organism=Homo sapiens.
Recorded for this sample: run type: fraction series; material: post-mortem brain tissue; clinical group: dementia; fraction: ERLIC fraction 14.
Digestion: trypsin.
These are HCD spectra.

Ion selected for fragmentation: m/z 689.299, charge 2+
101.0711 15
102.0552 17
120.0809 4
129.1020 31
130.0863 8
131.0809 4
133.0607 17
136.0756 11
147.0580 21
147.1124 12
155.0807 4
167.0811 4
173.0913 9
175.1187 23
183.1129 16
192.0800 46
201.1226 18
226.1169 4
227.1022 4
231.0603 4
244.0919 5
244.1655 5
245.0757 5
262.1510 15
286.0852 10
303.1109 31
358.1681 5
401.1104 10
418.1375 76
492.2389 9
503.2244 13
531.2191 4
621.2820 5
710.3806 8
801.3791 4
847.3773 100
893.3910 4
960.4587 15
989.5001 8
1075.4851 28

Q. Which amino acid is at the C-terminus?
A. R (arginine).

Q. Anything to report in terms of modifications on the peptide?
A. Yes, the peptide carries carbamylation on the N-terminus.

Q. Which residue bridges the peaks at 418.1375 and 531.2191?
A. A residue mass of 113.0841, that of leucine or isoleucine (L/I), matches the observed gap of 113.0816.

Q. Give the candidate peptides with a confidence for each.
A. [Carbamyl]-MQDIPEETESR
Chance of being right: 99%

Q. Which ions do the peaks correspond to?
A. {"y1 +R": 175.1187, "y2 +S": 262.1510, "y4 +TE": 492.2389, "y5 +E": 621.2820, "y7 +PE": 847.3773, "y8 +I": 960.4587, "y9 +D": 1075.4851, "b2 +[Carbamyl]-MQ": 303.1109, "b3 +D": 418.1375, "b4 +I": 531.2191, "b2-NH3": 286.0852, "b3-NH3": 401.1104, "a1": 147.0580, "a4": 503.2244, "PE internal": 227.1022, "QD internal": 244.0919, "imm Q": 101.0711, "imm E": 102.0552}